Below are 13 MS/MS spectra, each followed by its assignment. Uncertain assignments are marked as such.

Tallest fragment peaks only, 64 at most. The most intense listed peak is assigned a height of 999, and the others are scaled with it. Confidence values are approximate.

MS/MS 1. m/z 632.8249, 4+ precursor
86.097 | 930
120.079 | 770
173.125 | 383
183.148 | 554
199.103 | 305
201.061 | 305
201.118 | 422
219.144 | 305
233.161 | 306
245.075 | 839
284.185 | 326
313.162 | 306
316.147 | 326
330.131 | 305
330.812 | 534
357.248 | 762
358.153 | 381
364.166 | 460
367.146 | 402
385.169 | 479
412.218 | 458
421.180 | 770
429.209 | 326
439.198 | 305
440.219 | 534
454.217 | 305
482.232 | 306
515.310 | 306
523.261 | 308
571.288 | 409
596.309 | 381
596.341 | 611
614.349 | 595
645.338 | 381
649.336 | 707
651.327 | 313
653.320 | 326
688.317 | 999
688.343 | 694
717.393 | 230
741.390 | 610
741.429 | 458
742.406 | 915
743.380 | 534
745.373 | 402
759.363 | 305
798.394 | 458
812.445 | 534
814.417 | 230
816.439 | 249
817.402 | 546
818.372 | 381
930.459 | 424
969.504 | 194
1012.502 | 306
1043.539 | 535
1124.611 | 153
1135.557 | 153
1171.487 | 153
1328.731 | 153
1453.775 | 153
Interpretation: SLQTLAMAVASQNAVLLEGPIGC[Carbamidomethyl]GK, 90%
Precursor error: -17.1 ppm; Organism: Homo sapiens; Precursor neutral mass: 2527.270 Da
Fragment matches: y3 (364.166), y4 (421.180), y7 (688.343), y8 (817.402), y9 (930.459), y10 (1043.539), b6 (614.349), b8 (816.439), y11-H2O (1124.611), b4-H2O (412.218), b6-H2O (596.341), b10-NH3 (969.504), L/I immonium (86.097)

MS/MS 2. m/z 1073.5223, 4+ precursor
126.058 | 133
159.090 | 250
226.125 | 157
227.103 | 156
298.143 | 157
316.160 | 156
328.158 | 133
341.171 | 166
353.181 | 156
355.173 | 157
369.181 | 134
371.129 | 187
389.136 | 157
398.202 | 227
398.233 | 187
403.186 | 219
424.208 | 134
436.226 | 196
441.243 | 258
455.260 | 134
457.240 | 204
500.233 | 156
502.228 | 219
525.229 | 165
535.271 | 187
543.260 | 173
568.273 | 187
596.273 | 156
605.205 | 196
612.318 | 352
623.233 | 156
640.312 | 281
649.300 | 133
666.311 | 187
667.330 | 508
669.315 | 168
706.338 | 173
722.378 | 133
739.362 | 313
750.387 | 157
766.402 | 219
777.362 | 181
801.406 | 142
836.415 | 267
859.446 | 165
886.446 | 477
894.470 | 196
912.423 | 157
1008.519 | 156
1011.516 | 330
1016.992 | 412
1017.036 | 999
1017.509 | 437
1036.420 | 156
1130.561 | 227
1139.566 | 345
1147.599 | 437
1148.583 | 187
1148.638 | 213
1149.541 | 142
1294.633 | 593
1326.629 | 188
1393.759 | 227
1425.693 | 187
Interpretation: GSTPEAAAQVVQWVSFADSDIVPPASTWVFPTLGIMHHNK, 60%
Precursor neutral mass: 4290.060 Da
Fragment matches: y4 (535.271), y5 (666.311), y7 (836.415), y10 (1147.599), b11 (1011.516), b12 (1139.566), y10-NH3 (1130.561), y18-NH3++ (1008.519), y26-NH3++ (1425.693), b6-H2O (525.229), b7-H2O (596.273), PPAS internal (353.181), QVVQ internal (455.260), PEAAAQ internal (568.273), W immonium (159.090)

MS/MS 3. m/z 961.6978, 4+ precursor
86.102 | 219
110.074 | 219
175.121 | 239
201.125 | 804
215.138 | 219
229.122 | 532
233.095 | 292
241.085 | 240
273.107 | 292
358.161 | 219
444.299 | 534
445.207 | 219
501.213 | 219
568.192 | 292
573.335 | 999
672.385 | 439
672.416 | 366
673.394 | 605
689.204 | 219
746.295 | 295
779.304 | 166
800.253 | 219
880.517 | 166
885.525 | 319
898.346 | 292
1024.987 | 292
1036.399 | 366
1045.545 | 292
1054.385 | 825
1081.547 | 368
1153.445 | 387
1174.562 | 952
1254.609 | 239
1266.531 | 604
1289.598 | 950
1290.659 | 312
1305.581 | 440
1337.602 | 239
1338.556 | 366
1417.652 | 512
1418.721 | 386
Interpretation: VEEEDDAEHVLALTMLC[Carbamidomethyl]LTEGAKDEC[Carbamidomethyl]NVVEVVAR, 90%
Precursor error: -10.2 ppm; Organism: Homo sapiens; Precursor neutral mass: 3842.762 Da
Fragment matches: y1 (175.121), y4 (444.299), y5 (573.335), y6 (672.416), y8 (885.525), y9 (1045.545), y11 (1289.598), y18++ (1024.987), y19++ (1081.547), b2 (229.122), b3 (358.161), b9 (1054.385), b10 (1153.445), b11 (1266.531), b12 (1337.602), b9-H2O (1036.399), a2 (201.125), LT internal (215.138), TM internal (233.095), H immonium (110.074)

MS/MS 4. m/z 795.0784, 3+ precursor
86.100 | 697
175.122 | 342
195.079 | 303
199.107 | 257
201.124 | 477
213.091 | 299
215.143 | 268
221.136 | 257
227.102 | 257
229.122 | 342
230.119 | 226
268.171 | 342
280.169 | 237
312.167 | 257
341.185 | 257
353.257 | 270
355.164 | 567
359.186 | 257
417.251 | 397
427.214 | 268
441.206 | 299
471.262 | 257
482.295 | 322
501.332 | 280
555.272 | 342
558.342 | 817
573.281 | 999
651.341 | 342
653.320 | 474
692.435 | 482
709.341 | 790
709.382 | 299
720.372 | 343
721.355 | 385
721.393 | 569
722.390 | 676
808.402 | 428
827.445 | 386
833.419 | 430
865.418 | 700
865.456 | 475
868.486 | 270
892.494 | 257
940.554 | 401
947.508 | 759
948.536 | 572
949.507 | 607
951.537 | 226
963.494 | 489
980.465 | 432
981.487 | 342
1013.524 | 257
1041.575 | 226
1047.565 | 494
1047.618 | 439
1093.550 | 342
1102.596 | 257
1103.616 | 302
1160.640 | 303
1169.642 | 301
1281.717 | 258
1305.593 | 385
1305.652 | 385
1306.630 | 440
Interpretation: ETGVPGLLTPLPDLDGVYELER, 90%
Precursor error: -7.8 ppm; Organism: Homo sapiens; Precursor neutral mass: 2382.213 Da
Fragment matches: y1 (175.122), y3 (417.251), y5 (709.341), y7 (865.456), y8 (980.465), y9 (1093.550), y11 (1305.652), y11++ (653.320), b9 (868.486), b2-H2O (213.091), b10-H2O (947.508), L/I immonium (86.100)

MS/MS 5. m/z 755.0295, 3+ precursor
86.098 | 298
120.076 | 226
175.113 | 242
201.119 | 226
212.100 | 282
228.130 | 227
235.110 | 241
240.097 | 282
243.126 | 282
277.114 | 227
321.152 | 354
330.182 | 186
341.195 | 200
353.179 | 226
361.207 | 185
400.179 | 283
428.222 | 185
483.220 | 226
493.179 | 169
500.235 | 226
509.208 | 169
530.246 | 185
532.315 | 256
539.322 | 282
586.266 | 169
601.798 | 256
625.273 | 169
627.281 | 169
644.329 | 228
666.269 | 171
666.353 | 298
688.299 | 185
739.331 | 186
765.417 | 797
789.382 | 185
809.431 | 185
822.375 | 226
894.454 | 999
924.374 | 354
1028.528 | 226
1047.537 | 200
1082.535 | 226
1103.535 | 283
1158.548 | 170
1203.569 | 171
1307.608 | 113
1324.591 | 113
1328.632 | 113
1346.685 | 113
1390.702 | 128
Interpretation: [Gln->pyro-Glu]-QQLEEQTVELSTEVQSLYR, 90%
Precursor error: -15.4 ppm; Organism: Homo sapiens; Precursor neutral mass: 2262.067 Da
Fragment matches: y5 (666.353), y6 (765.417), y7 (894.454), y9 (1082.535), b2 (240.097), b3 (353.179), b6 (739.331), y2-NH3 (321.152), a2 (212.100), L/I immonium (86.098)

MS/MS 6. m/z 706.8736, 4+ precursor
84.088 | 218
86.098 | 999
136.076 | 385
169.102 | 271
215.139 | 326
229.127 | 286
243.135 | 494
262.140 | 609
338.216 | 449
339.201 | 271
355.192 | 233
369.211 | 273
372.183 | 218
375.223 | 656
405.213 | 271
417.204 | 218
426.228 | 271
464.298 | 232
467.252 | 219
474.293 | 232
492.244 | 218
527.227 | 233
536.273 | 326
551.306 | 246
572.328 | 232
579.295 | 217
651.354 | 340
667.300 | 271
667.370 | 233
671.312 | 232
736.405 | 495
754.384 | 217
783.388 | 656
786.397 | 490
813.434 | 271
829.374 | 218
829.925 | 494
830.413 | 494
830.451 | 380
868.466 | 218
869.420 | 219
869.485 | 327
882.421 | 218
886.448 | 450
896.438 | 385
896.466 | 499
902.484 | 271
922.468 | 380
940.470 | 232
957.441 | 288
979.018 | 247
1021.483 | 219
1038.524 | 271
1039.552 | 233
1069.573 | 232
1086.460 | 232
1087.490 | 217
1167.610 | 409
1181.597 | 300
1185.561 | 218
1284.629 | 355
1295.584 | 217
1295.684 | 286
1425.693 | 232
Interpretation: ELLESISPALLSYLQEHAQEVVLDK, 90%
Precursor error: -8.9 ppm; Organism: Homo sapiens; Precursor neutral mass: 2823.465 Da
Fragment matches: y2 (262.140), y3 (375.223), y4 (474.293), y7 (830.451), y10 (1167.610), y11 (1295.684), y13++ (786.397), y14++ (829.925), y15++ (886.448), b2 (243.135), y7-NH3 (813.434), b4-H2O (467.252), b6-H2O (667.370), b7-H2O (754.384), a2 (215.139), ISPA internal (369.211), YLQ internal (405.213), SYLQ internal (492.244), L/I immonium (86.098), Y immonium (136.076)

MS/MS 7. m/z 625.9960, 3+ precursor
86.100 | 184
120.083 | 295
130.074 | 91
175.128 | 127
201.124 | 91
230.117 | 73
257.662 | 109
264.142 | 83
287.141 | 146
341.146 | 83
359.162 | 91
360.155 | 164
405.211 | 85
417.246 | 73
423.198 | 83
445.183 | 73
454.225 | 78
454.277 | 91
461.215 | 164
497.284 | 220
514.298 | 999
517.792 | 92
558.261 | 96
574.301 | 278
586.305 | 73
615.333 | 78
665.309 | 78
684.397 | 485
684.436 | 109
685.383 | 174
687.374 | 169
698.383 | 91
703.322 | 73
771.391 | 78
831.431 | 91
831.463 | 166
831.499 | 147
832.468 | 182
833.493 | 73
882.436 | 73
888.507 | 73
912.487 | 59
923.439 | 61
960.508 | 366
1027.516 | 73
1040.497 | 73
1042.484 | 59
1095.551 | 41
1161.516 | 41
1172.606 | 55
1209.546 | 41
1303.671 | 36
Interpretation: M[Oxidation]ALELLTQEFGIPIER, 99%
Precursor error: -8.0 ppm; Organism: Homo sapiens; Precursor neutral mass: 1874.966 Da
Fragment matches: y3 (417.246), y4 (514.298), y6 (684.397), y7 (831.463), y8 (960.508), b4 (461.215), b5 (574.301), b6 (687.374), y2-NH3 (287.141), y10-NH3 (1172.606), y10-H2O++ (586.305), b9-H2O (1027.516), F immonium (120.083)

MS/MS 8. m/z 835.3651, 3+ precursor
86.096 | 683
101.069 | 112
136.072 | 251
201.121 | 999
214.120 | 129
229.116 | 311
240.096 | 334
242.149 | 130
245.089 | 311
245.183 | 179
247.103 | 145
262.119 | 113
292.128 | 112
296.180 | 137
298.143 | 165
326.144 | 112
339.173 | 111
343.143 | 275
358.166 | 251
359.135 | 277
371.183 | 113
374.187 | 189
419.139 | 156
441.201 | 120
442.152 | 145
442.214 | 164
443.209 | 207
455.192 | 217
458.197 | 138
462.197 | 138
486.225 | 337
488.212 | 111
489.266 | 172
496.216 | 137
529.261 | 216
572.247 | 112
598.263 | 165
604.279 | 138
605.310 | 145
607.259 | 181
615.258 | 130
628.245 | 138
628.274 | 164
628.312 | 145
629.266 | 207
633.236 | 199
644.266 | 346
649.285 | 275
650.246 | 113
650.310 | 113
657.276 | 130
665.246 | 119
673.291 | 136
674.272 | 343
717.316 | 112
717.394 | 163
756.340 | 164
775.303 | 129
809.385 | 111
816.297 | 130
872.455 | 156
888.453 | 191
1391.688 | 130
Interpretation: DIEQYYSTQIDEMPM[Oxidation]NVADLI, 50%; or DIEQYYSTQIDEM[Oxidation]PMNVADLI, 40%
Organism: Homo sapiens; Precursor neutral mass: 2503.073 Da
Fragment matches (first sequence): y2 (245.183), y8 (888.453), b2 (229.116), b3 (358.166), b4 (486.225), b5 (649.285), a2 (201.121), QYY internal (455.192), L/I immonium (86.096)

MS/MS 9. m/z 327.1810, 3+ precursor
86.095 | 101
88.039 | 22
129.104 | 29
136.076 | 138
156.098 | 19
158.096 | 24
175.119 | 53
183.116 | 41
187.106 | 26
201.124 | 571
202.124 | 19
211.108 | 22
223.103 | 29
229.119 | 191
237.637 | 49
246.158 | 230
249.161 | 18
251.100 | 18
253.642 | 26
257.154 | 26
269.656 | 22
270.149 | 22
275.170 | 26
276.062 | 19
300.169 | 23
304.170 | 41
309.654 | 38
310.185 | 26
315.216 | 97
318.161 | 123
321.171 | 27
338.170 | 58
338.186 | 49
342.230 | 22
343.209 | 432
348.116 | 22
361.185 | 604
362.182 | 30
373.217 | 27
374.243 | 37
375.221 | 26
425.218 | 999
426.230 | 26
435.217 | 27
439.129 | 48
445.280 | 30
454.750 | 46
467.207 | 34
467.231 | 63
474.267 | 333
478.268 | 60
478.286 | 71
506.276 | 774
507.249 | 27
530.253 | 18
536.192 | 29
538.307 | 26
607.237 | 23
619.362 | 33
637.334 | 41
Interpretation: RSVYIDAR, 99%
Precursor error: -3.6 ppm; Organism: Homo sapiens; Precursor neutral mass: 978.521 Da
Fragment matches: y1 (175.119), y2 (246.158), y3 (361.185), y4 (474.267), y4++ (237.637), y5 (637.334), b3 (343.209), b4 (506.276), b4++ (253.642), b5 (619.362), b5++ (310.185), y1-NH3 (158.096), a3 (315.216), ID-CO internal (201.124), ID internal (229.119), L/I immonium (86.095), D immonium (88.039), Y immonium (136.076)

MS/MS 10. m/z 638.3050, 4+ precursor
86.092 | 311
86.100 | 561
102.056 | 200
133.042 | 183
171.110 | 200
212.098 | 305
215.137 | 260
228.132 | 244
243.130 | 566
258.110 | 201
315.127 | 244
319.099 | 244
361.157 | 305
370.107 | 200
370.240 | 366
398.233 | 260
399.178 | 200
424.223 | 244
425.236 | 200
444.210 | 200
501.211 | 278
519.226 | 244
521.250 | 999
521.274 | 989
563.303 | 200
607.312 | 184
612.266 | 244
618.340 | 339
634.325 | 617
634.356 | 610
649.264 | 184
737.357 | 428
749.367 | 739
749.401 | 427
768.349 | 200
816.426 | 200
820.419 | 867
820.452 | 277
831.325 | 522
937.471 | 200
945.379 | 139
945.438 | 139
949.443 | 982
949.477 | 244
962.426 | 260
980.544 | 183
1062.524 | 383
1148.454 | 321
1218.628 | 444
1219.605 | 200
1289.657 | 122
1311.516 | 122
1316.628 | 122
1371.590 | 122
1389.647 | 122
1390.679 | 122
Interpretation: SAC[Carbamidomethyl]SLESNLEGLAGVLEADLPNYK, 90%
Precursor error: -16.1 ppm; Organism: Homo sapiens; Precursor neutral mass: 2549.191 Da
Fragment matches: y3 (424.223), y4 (521.274), y5 (634.356), y7 (820.419), y8 (949.477), y11 (1218.628), y12 (1289.657), b5 (519.226), b9 (962.426), b14 (1389.647), b5-H2O (501.211), b8-H2O (831.325), C[Carbamidomethyl]SL internal (361.157), LESN internal (444.210), E immonium (102.056), C(cam) immonium (133.042)

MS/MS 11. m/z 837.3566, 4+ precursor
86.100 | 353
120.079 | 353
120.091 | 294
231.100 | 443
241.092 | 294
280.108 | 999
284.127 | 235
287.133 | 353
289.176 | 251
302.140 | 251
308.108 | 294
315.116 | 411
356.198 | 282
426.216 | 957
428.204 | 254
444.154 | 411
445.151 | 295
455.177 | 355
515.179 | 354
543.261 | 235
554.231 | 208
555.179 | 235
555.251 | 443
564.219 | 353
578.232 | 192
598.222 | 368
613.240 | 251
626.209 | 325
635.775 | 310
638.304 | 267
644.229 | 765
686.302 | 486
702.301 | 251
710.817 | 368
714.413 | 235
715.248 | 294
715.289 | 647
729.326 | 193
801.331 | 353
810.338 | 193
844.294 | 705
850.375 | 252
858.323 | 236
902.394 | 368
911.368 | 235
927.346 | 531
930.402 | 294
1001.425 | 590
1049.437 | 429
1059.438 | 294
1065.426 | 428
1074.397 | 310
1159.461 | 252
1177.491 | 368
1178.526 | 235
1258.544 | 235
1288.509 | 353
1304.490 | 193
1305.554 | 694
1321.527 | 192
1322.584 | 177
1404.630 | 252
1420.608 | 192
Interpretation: LTP[Oxidation]GC[Carbamidomethyl]EAEAETEAIC[Carbamidomethyl]FFVQQFTDMEHNR, 85%; or LTPGC[Carbamidomethyl]EAEAETEAIC[Carbamidomethyl]FFVQQFTDM[Oxidation]EHNR, 5%
Precursor error: -12.1 ppm; Organism: Homo sapiens; Precursor neutral mass: 3345.397 Da
Fragment matches (first sequence): y3 (426.216), y4 (555.251), y5 (686.302), y6 (801.331), y7 (902.394), y8 (1049.437), y9 (1177.491), y10 (1305.554), y11 (1404.630), y10-NH3 (1288.509), F immonium (120.079)

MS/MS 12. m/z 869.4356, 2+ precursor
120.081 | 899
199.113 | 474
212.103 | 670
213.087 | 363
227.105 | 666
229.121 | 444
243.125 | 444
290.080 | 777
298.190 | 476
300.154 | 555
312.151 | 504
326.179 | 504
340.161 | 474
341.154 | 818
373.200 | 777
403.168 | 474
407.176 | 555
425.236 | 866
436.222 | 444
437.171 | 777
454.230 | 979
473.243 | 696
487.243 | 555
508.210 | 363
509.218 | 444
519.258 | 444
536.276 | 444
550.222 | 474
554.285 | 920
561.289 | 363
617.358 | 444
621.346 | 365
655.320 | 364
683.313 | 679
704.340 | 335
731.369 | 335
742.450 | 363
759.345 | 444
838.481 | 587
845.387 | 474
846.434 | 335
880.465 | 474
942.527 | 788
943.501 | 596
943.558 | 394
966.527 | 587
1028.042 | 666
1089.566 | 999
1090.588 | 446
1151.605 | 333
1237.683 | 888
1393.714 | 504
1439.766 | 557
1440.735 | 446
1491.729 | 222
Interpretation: VFC[Carbamidomethyl]ELFPEVVEEIK, 90%
Precursor error: -7.4 ppm; Organism: Homo sapiens; Precursor neutral mass: 1736.857 Da
Fragment matches: y5 (617.358), y8 (942.527), y9 (1089.566), y12 (1491.729), b3 (407.176), F immonium (120.081)

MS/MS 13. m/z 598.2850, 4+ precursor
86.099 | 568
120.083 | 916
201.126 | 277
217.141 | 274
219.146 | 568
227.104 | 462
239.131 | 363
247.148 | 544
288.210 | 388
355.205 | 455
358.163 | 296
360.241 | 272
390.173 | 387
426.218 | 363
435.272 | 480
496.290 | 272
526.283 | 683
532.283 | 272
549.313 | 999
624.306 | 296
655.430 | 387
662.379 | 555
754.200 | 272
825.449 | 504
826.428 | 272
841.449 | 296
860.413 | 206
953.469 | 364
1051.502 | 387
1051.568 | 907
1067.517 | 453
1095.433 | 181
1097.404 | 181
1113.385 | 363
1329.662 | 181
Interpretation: VFIM[Oxidation]DSC[Carbamidomethyl]DELIPEYLNFIR, 90%
Precursor error: -9.4 ppm; Organism: Homo sapiens; Precursor neutral mass: 2389.111 Da
Fragment matches: y3 (435.272), y4 (549.313), y6 (825.449), y8 (1051.568), y8++ (526.283), b2 (247.148), y4-NH3 (532.283), b9-H2O (1095.433), a2 (219.146), PE internal (227.104), DEL internal (358.163), L/I immonium (86.099), F immonium (120.083)

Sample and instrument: The biological source of the sample is Homo sapiens. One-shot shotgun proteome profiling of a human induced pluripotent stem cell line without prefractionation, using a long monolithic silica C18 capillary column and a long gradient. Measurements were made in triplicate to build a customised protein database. Proteolysis: trypsin. Recorded on TripleTOF 5600.